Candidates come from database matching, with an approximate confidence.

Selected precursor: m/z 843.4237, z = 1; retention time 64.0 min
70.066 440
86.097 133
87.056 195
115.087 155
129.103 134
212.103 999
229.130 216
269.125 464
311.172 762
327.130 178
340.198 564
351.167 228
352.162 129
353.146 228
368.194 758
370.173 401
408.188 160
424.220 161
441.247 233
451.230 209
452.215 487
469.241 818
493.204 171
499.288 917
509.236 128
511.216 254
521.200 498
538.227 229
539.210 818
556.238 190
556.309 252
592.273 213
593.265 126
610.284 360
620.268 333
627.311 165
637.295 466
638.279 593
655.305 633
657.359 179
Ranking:
#1 GETGPNVGL (very strong)
PTMs: none
Calculated mass: 842.4134 Da
Precursor mass error: +3.6 ppm
Explained intensity: 53%
Protein match: Cyclic AMP-responsive element-binding protein 3-like protein 4 (CREB3L4, Q8TEY5)
Residues: 127-135
Taxon: Homo sapiens
Measured neutral mass: 842.416 Da
Order not fixed by the main ion series: G1-E2, P5-N6, G8-L9
Interpreted peaks:
  70.066 immonium P
  86.097 immonium L/I
  87.056 immonium N
  269.125 int. GPN
  311.172 int. PNV
  327.130 b4-H2O
  368.194 int. GPNV
  370.173 int. TGPN
  499.288 y5
  538.227 b6-H2O
  539.210 b6-NH3
  556.238 b6
  556.309 y6
  627.311 a7
  637.295 b7-H2O
  638.279 b7-NH3
  655.305 b7
  657.359 y7

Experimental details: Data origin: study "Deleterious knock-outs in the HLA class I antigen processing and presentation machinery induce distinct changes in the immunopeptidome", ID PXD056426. Source species: Homo sapiens. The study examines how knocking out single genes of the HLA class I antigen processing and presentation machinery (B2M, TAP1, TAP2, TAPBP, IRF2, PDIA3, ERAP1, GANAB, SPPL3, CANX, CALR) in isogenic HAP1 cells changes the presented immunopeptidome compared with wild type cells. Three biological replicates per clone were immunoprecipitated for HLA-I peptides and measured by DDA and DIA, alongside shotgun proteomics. The sample: strain: HAP1; material: cultured cells; extract: HLA class I immunopeptides (W6/32 immunoprecipitation). Enzyme: none (no digestion step). Measured on Q Exactive HF (HCD).